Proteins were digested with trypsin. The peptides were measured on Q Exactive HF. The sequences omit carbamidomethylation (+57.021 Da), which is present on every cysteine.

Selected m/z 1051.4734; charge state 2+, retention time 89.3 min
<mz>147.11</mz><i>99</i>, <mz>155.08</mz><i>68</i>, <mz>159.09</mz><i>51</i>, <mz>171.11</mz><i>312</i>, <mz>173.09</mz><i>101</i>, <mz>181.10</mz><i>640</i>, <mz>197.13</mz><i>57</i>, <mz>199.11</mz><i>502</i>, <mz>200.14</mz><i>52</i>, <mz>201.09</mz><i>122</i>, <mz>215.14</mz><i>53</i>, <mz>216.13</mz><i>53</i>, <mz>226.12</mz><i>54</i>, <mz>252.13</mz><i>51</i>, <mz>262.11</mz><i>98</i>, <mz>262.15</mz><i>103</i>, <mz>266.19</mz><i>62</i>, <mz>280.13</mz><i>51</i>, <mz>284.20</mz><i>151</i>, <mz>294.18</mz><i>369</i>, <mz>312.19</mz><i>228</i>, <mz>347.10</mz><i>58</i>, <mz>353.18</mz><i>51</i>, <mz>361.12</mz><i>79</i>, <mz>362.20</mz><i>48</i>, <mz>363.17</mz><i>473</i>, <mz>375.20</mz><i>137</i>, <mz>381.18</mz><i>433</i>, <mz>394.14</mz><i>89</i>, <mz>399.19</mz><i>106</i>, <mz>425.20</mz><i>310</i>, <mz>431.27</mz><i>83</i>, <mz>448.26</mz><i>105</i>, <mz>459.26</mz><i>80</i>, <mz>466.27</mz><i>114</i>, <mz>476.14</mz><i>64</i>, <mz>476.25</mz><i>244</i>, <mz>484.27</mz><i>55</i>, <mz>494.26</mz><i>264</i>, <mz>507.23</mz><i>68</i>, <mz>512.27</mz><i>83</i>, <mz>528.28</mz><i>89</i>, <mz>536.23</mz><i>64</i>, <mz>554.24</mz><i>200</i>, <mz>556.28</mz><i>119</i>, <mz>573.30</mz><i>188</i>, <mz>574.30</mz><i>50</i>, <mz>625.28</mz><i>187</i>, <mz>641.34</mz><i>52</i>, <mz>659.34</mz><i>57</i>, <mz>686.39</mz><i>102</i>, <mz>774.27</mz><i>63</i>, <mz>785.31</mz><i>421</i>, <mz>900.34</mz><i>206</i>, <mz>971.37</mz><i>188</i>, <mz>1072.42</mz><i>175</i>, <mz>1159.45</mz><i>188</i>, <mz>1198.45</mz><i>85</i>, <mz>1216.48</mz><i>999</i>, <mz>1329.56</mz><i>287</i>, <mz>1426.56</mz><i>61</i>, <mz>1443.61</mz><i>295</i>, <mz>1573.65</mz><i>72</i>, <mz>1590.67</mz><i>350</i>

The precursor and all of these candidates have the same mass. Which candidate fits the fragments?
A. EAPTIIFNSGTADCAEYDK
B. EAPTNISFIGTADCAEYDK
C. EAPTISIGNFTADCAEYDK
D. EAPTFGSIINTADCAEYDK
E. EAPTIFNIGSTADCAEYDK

Choice E, EAPTIFNIGSTADCAEYDK. Compare the matched b and y ions: 13 for A, 10 for B, 12 for C, 10 for D and 17 for E.

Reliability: very strong
Assignments: 147.11 is y1; 425.20 is y3; 554.24 is y4; 625.28 is y5; 785.31 is y6; 900.34 is y7; 971.37 is y8; 1072.42 is y9; 1159.45 is y10; 1216.48 is y11; 1329.56 is y12; 1443.61 is y13; 1590.67 is y14; 201.09 is b2; 399.19 is b4; 512.27 is b5; 659.34 is b6; 536.23 is y4-H2O; 1426.56 is y13-NH3; 1573.65 is y14-NH3; 280.13 is b3-H2O; 381.18 is b4-H2O; 494.26 is b5-H2O; 173.09 is a2; 484.27 is a5; 171.11 is int IG; 181.10 is int PT-H2O; 197.13 is int TI-H2O; 199.11 is int PT; 215.14 is int TI; 294.18 is int PTI-H2O; 312.19 is int PTI; 347.10 is int ADC; 361.12 is int CAE; 362.20 is int TIF; 375.20 is int IFN; 459.26 is int PTIF; 476.14 is int DCAE; 476.25 is int TIFN; 573.30 is int PTIFN; 686.39 is int PTIFNI